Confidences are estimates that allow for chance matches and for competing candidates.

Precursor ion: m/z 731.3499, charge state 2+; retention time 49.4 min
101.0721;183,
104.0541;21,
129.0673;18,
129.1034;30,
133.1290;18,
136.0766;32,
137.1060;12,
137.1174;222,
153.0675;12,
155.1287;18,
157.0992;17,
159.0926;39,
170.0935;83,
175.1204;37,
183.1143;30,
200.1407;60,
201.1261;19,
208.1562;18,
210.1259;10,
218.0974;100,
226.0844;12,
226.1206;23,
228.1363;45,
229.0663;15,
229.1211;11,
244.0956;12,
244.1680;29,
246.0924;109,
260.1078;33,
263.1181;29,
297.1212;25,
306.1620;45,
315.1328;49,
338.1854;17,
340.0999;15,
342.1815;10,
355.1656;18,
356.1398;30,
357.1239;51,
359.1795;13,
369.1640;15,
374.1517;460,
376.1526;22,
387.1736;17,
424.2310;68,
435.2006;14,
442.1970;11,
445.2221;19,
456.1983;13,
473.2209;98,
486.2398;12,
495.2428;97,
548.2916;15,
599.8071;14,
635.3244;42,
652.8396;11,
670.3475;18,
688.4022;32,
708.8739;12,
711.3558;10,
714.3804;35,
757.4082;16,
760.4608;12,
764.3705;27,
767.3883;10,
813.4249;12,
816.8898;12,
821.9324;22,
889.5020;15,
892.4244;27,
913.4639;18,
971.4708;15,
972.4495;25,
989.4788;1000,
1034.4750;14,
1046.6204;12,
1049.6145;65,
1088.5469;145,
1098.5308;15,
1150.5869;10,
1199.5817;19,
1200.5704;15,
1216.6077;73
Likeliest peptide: NMQVPQESLEMR (0.99)
PTMs: none
Calculated monoisotopic mass: 1460.6752 Da
Precursor mass error: +6.9 ppm
Fragment ions:
ion	m/z
imm Q	101.0721
imm M	104.0541
y1	175.1204
internal SL-H2O	183.1143
internal QV-CO	200.1407
internal SL	201.1261
a2	218.0974
internal PQ	226.1206
internal QV	228.1363
b2-NH3	229.0663
b2	246.0924
internal MQ	260.1078
y2	306.1620
internal PQE	355.1656
b3-H2O	356.1398
b3-NH3	357.1239
internal MQV	359.1795
b3	374.1517
y3	435.2006
internal PQES	442.1970
b4-NH3	456.1983
b4	473.2209
y8-H2O 2+	486.2398
y8 2+	495.2428
y4	548.2916
y10-H2O 2+	599.8071
y5	635.3244
y6	764.3705
y7	892.4244
y8-H2O	971.4708
y8-NH3	972.4495
y8	989.4788
y9	1088.5469
y10-NH3	1199.5817
y10	1216.6077

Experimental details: Taxon: Homo sapiens. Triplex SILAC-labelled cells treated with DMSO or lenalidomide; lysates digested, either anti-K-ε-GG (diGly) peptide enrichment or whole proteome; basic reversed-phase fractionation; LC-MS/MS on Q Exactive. The sample: extract: whole proteome; method: triplex SILAC (light/medium/heavy), basic reversed-phase fractionation, Q Exactive; silac mix: light DMSO, medium lenalidomide 1 uM, heavy lenalidomide 10 uM; fraction: 17. Cleavage enzyme: trypsin. Peptide fragmentation: HCD.